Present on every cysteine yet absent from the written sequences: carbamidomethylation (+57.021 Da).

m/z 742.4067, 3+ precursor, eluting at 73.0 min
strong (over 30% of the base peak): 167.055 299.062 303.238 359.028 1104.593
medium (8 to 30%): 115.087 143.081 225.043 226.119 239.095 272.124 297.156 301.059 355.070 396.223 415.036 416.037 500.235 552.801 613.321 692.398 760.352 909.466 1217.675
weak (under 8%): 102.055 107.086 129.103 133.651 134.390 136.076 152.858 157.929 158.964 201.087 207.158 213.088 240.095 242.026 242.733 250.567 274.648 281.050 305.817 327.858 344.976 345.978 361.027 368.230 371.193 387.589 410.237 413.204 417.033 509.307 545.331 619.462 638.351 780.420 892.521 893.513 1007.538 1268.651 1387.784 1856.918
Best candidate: AAEVEIPQAVLPDTVFEAVVK
Match confidence: 0.99
Other candidates: none in contention
Mods: none
Formula: C102H165N23O32
Share of listed intensity explained: 38%
Bonds covered: 13 of 20
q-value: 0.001
Taxon: Synechocystis sp.
Observed mass: 2224.198 Da
Matched peaks:
| m/z | ion |
|---|---|
| 545.331 | y_5+ |
| 692.398 | y_6+ |
| 892.521 | y_8+ |
| 1007.538 | y_9+ |
| 1104.593 | y_10+ |
| 552.801 | y_10++ |
| 1217.675 | y_11+ |
| 1387.784 | y_13+ |
| 143.081 | b_2+ |
| 272.124 | b_3+ |
| 371.193 | b_4+ |
| 500.235 | b_5+ |
| 613.321 | b_6+ |
| 909.466 | b_9+ |
| 129.103 | y_1-H2O+ |
| 115.087 | a_2+ |
| 297.156 | int. PQA |
| 396.223 | int. PQAV |
| 410.237 | int. IPQA |
| 413.204 | int. PDTV |
| 509.307 | int. PQAVL |
| 102.055 | imm. E |

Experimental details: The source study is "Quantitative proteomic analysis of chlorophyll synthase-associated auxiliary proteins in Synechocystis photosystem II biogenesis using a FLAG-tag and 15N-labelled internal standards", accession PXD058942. Species: Synechocystis sp. PCC 6803. Sample conditions: strain: FLAG-ChlG/ΔchlG/ΔhliC; genotype: FLAG-tagged ChlG, chlG deletion, hliC knockout; material: thylakoid membranes; treatment: high light (300 µmol photons m-2 s-1); time: 2 h high light; medium: BG11; extract: anti-FLAG pulldown of FLAG-ChlG complexes. The enzyme used for digestion was trypsin. Instrument for these spectra: Q Exactive HF.